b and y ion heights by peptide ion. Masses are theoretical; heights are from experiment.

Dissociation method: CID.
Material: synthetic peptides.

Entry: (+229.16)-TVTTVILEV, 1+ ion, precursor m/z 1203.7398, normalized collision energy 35
1. 1086.661   100 [b8]
2. 957.618   73 [b7]
3. 844.534   88 [b6]
4. 731.450   51 [b5]
5. 632.382   17 [b4]
6. 531.334   7 [b3]
7. 430.286   4 [b2]

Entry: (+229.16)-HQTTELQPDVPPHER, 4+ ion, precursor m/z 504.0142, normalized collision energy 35
1. 1067.568   4 [b7]
2. 946.474   3 [y8]
3. 939.510   1 [b6]
4. 849.421   2 [y7]
5. 826.426   2 [b5]
6. 759.881   2 [y13(2+)]
7. 734.394   3 [y6]
8. 709.357   4 [y12(2+)]
9. 697.383   1 [b4]
10. 689.862   15 [b10(2+)]
11. 658.833   3 [y11(2+)]
12. 640.328   35 [b9(2+)]
13. 635.326   29 [y5]
14. 613.646   3 [b14(3+)]
15. 596.335   3 [b3]
16. 594.312   6 [y10(2+)]
17. 582.814   4 [b8(2+)]
18. 570.632   3 [b13(3+)]
19. 549.609   4 [y14(3+)]
20. 538.273   13 [y4]
21. 537.770   4 [y9(2+)]
22. 534.288   44 [b7(2+)]
23. 495.288   100 [b2]
24. 473.741   26 [y8(2+)]
25. 470.258   15 [b6(2+)]
26. 441.220   5 [y3]
27. 439.558   2 [y11(3+)]
28. 425.214   1 [y7(2+)]
29. 413.716   10 [b5(2+)]
30. 396.544   2 [y10(3+)]
31. 367.701   12 [y6(2+)]
32. 367.229   18 [b1]
33. 358.849   1 [y9(3+)]
34. 349.195   2 [b4(2+)]
35. 318.167   35 [y5(2+)]
36. 316.163   1 [y8(3+)]
37. 304.162   1 [y2]
38. 298.671   3 [b3(2+)]
39. 283.812   4 [y7(3+)]
40. 269.640   2 [y4(2+)]
41. 248.147   10 [b2(2+)]
42. 221.114   2 [y3(2+)]
43. 175.119   4 [y1]

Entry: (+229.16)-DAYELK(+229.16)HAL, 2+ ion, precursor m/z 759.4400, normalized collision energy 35
1. 1178.682   11 [b6]
2. 1173.683   16 [y8]
3. 1102.646   10 [y7]
4. 939.582   9 [y6]
5. 821.424   11 [b5]
6. 810.540   17 [y5]
7. 708.340   24 [b4]
8. 697.456   13 [y4]
9. 693.893   60 [b8(2+)]
10. 658.374   100 [b7(2+)]
11. 589.845   27 [b6(2+)]
12. 587.345   8 [y8(2+)]
13. 579.298   10 [b3]
14. 551.827   4 [y7(2+)]
15. 416.234   8 [b2]
16. 345.197   15 [b1]
17. 340.198   4 [y3]

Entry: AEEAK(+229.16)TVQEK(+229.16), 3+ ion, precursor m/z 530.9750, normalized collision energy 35
1. 958.541   5 [b7]
2. 859.472   2 [b6]
3. 833.493   3 [y5]
4. 758.425   5 [b5]
5. 732.445   6 [y4]
6. 695.919   2 [y8(2+)]
7. 633.377   100 [y3]
8. 631.398   4 [y7(2+)]
9. 608.325   5 [b9(2+)]
10. 595.879   5 [y6(2+)]
11. 543.803   3 [b8(2+)]
12. 505.318   16 [y2]
13. 479.774   67 [b7(2+)]
14. 430.240   14 [b6(2+)]
15. 417.250   3 [y5(2+)]
16. 401.167   3 [b4]
17. 379.716   5 [b5(2+)]
18. 376.276   15 [y1]
19. 366.726   2 [y4(2+)]
20. 330.130   4 [b3]
21. 317.192   7 [y3(2+)]
22. 201.087   4 [b2]

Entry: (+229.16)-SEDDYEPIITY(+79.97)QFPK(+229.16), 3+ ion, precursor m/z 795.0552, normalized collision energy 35
1. 1415.754   1 [y9]
2. 1392.673   2 [b10]
3. 1291.625   30 [b9]
4. 1205.617   1 [y7]
5. 1178.542   20 [b8]
6. 1092.533   9 [y6]
7. 1065.457   2 [b7]
8. 1033.982   5 [y14(2+)]
9. 991.485   9 [y5]
10. 969.460   16 [y13(2+)]
11. 968.405   28 [b6]
12. 911.947   1 [y12(2+)]
13. 854.433   2 [y11(2+)]
14. 839.362   5 [b5]
15. 772.902   35 [y10(2+)]
16. 748.456   19 [y4]
17. 708.380   14 [y9(2+)]
18. 676.299   4 [b4]
19. 659.854   5 [y8(2+)]
20. 620.397   28 [y3]
21. 603.312   19 [y7(2+)]
22. 561.272   5 [b3]
23. 546.770   12 [y6(2+)]
24. 496.246   1 [y5(2+)]
25. 473.328   100 [y2]
26. 446.245   1 [b2]
27. 376.276   23 [y1]
28. 374.731   2 [y4(2+)]
29. 317.202   4 [b1]

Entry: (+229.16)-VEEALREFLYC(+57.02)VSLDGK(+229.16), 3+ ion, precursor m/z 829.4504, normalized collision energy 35
1. 1900.020   1 [y14]
2. 1738.904   1 [b12]
3. 1479.804   4 [b10]
4. 1430.755   1 [y10]
5. 1316.741   5 [b9]
6. 1283.687   3 [y9]
7. 1203.657   2 [b8]
8. 1170.603   5 [y8]
9. 1079.556   16 [y16(2+)]
10. 1056.589   6 [b7]
11. 1027.527   100 [b15(2+)]
12. 1015.035   10 [y15(2+)]
13. 1007.539   6 [y7]
14. 970.013   6 [b14(2+)]
15. 950.514   13 [y14(2+)]
16. 914.995   4 [y13(2+)]
17. 913.471   11 [b13(2+)]
18. 869.955   27 [b12(2+)]
19. 858.453   1 [y12(2+)]
20. 847.509   8 [y6]
21. 820.421   13 [b11(2+)]
22. 771.445   4 [b5]
23. 748.440   31 [y5]
24. 740.406   15 [b10(2+)]
25. 661.408   11 [y4]
26. 658.361   11 [b4]
27. 602.332   5 [b8(2+)]
28. 587.324   7 [b3]
29. 548.324   19 [y3]
30. 528.798   4 [b7(2+)]
31. 464.277   3 [b6(2+)]
32. 458.281   5 [b2]
33. 433.297   58 [y2]
34. 376.276   3 [y1]
35. 329.239   4 [b1]

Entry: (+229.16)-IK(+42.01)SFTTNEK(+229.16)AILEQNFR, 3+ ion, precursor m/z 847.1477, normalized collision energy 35
1. 1347.795   3 [y9]
2. 1192.641   100 [b8]
3. 1183.162   19 [b16(2+)]
4. 1109.628   15 [b15(2+)]
5. 1099.094   49 [y16(2+)]
6. 1063.599   4 [b7]
7. 1052.606   9 [b14(2+)]
8. 1014.042   23 [y15(2+)]
9. 990.537   15 [y8]
10. 988.577   43 [b13(2+)]
11. 970.526   10 [y14(2+)]
12. 949.556   2 [b6]
13. 924.056   26 [b12(2+)]
14. 919.500   11 [y7]
15. 896.991   9 [y13(2+)]
16. 867.514   37 [b11(2+)]
17. 848.508   1 [b5]
18. 810.972   37 [b10(2+)]
19. 806.416   16 [y6]
20. 795.944   9 [y11(2+)]
21. 775.453   34 [b9(2+)]
22. 747.460   6 [b4]
23. 738.922   7 [y10(2+)]
24. 693.331   9 [y5]
25. 674.401   30 [y9(2+)]
26. 600.392   6 [b3]
27. 596.824   1 [b8(2+)]
28. 564.289   20 [y4]
29. 513.360   11 [b2]
30. 436.230   2 [y3]
31. 343.254   8 [b1]
32. 322.187   2 [y2]

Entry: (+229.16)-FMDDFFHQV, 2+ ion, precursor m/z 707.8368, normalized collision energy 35
1. 1169.529   14 [b7]
2. 1032.470   40 [b6]
3. 885.401   9 [b5]
4. 792.367   5 [y6]
5. 738.333   20 [b4]
6. 677.341   10 [y5]
7. 649.297   100 [b8(2+)]
8. 623.306   12 [b3]
9. 585.268   39 [b7(2+)]
10. 530.272   1 [y4]
11. 519.721   1 [y8(2+)]
12. 383.204   7 [y3]
13. 265.640   3 [y4(2+)]
14. 246.145   2 [y2]